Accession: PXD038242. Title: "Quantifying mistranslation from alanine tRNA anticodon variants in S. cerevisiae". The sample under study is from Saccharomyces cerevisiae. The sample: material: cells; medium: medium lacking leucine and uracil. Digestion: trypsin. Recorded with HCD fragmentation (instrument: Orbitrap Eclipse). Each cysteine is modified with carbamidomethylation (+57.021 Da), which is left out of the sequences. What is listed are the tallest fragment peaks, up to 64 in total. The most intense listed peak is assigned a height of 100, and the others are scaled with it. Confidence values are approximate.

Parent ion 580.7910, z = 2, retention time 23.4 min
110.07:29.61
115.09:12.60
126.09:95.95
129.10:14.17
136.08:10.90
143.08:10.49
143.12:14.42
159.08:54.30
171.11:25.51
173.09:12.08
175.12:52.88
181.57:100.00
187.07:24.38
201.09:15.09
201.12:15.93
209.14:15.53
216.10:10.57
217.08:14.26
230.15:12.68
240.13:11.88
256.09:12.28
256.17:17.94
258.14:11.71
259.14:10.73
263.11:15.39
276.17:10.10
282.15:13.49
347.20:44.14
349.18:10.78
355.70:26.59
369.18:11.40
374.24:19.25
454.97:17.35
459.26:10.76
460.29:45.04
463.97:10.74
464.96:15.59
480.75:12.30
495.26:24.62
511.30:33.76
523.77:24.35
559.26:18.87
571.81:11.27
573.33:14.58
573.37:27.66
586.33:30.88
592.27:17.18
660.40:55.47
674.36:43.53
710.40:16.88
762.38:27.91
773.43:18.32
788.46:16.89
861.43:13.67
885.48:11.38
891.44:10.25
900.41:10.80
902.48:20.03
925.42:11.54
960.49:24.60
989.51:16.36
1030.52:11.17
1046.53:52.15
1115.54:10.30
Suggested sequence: AESYHDLAVR, probability 90%
Modified residues: none | Molecular formula: C50H77N15O17 | Precursor mass error: +4.5 ppm | Bond coverage: 3 of 9 | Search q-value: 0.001 | Organism: Saccharomyces cerevisiae | Measured neutral mass: 1159.567 Da | Residues whose order the peaks leave open: A1-E2, S3-Y4, H5-V9
Fragment assignments:
110.07:29.61 imm. H
115.09:12.60 ?
126.09:95.95 ?
129.10:14.17 ?
136.08:10.90 imm. Y
143.08:10.49 ?
143.12:14.42 ?
159.08:54.30 ?
171.11:25.51 ?
173.09:12.08 a2
175.12:52.88 y1
181.57:100.00 ?
187.07:24.38 ?
201.09:15.09 b2
201.12:15.93 ?
209.14:15.53 ?
216.10:10.57 ?
217.08:14.26 ?
230.15:12.68 ?
240.13:11.88 ?
256.09:12.28 ?
256.17:17.94 ?
258.14:11.71 ?
259.14:10.73 ?
263.11:15.39 ?
276.17:10.10 ?
282.15:13.49 ?
347.20:44.14 ?
349.18:10.78 ?
355.70:26.59 y6^2
369.18:11.40 ?
374.24:19.25 ?
454.97:17.35 ?
459.26:10.76 ?
460.29:45.04 ?
463.97:10.74 ?
464.96:15.59 ?
480.75:12.30 y8^2
495.26:24.62 ?
511.30:33.76 ?
523.77:24.35 ?
559.26:18.87 ?
571.81:11.27 ?
573.33:14.58 ?
573.37:27.66 ?
586.33:30.88 ?
592.27:17.18 ?
660.40:55.47 ?
674.36:43.53 ?
710.40:16.88 y6
762.38:27.91 ?
773.43:18.32 ?
788.46:16.89 ?
861.43:13.67 ?
885.48:11.38 ?
891.44:10.25 ?
900.41:10.80 ?
902.48:20.03 ?
925.42:11.54 ?
960.49:24.60 y8
989.51:16.36 ?
1030.52:11.17 ?
1046.53:52.15 ?
1115.54:10.30 ?